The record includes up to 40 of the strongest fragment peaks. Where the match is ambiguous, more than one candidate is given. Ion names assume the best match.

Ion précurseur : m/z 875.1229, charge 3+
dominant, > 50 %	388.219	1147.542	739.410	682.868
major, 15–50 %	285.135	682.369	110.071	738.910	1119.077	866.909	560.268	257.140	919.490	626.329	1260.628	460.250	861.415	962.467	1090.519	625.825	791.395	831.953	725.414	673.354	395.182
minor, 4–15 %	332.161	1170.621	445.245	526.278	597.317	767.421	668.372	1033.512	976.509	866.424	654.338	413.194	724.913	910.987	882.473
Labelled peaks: Imm-H = 110.071; a2 = 257.140; b2 = 285.135; int PYA = 332.161; y4 = 388.219; b3-H2O = 395.182; b3 = 413.194; int PYAL = 445.245; b8++ = 460.250; b4 = 526.278; y6 = 560.268; b5 = 597.317; b11++ = 625.825; b11++ isotope = 626.329; b6 = 654.338; y7 = 673.354; b12++ = 682.369; b12++ isotope = 682.868; b13++ = 738.910; b13++ isotope = 739.410; b14++ = 767.421; b7 = 791.395; y9 = 861.415; b8 = 919.490; y10 = 962.467; y20-H2O++ = 976.509; y12 = 1090.519; y13 = 1147.542; y14 = 1260.628
Sequence: HFQLAGHKPYALIGGATGMIGDPSGK [confident]
Elemental formula: C118H183N33O33S | Calculated monoisotopic mass: 2622.3377 Da | Error: +3.5 ppm | Explained intensity: 83% | Protein match: Tyrosine--tRNA ligase (tyrS, F0RE61) | Protein positions: 57-82 | Protein's organism: Cellulophaga lytica | Precursor neutral mass: 2622.347 Da

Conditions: The study covers Cellulophaga lytica and Pseudosulfitobacter pseudonitzschiae. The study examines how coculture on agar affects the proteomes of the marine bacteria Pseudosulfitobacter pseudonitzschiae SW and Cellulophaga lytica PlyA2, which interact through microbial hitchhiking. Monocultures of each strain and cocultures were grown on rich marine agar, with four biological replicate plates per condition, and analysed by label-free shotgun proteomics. The digest was prepared with trypsin. Precursors were fragmented using HCD; instrument: Orbitrap Exploris 480.